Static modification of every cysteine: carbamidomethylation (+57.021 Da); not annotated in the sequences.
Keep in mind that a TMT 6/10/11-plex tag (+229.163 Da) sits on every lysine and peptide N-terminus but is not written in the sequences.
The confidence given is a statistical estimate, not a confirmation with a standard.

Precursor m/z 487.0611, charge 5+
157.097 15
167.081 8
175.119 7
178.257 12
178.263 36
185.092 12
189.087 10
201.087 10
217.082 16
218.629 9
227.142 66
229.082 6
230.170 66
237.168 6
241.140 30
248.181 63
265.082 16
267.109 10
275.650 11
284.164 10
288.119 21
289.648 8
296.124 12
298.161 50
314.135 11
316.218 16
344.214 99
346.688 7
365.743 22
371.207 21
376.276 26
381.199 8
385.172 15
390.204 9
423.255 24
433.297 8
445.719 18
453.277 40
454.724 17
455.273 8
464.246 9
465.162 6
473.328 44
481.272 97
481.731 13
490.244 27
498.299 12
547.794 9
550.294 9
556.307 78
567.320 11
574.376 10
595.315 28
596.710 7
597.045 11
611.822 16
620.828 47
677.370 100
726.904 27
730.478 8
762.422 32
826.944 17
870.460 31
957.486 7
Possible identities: {"NHNPSEAVLEHEDRTPK": "very strong, 99%"}
Modifications: only the fixed ones | Elemental formula: C98[13C]8H169N29[15N]2O34 | Calculated mass: 2430.2657 Da | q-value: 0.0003 | Observed mass: 2430.269 Da
What each peak is:
157.097  internal PS-CO
167.081  internal PS-H2O
185.092  internal PS
189.087  internal SE-CO
201.087  internal EA
217.082  internal SE
230.170  cleaved tag
237.168  y2++
241.140  b2++
267.109  internal EH
288.119  internal SEA
289.648  b3-NH3++
296.124  internal PSE-H2O
298.161  b3++
314.135  internal PSE
316.218  a1+
344.214  b1+
346.688  b4++
365.743  y4++
371.207  y7+++
376.276  y1+
381.199  b5-H2O++
385.172  internal PSEA
390.204  b5++
423.255  y5++
445.719  b6-H2O++
453.277  a2+
454.724  b6++
464.246  b2-NH3+
473.328  y2+
481.272  b2+
481.731  b7-NH3++
490.244  b7++
547.794  y7-NH3++
556.307  y7++
567.320  a3+
574.376  y3+
595.315  b3+
611.822  y8-H2O++
620.828  y8++
677.370  y9++
726.904  y10++
730.478  y4+
762.422  y11++
826.944  y12++
870.460  y13++

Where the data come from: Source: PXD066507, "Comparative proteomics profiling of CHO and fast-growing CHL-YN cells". Sampled organism(s): Cricetulus griseus. The study compares the proteomes of antibody-producing Chinese hamster lung (CHL-YN) cells, antibody-producing CHO-K1 cells and Chinese hamster lung tissue. The aim is to find which features of the fast-growing CHL-YN host come from the tissue and which are unique to the cell line. Biological triplicates of each group were TMT10plex-labelled, pooled and fractionated into 24 fractions, so each run holds all groups. Sample details: tmt channels: CHO-K1-IgG cells, CHL-YN-IgG cells, lung tissue (triplicates); fraction: 23. Enzyme: trypsin. Which instrument and fragmentation? Orbitrap Fusion Lumos and HCD.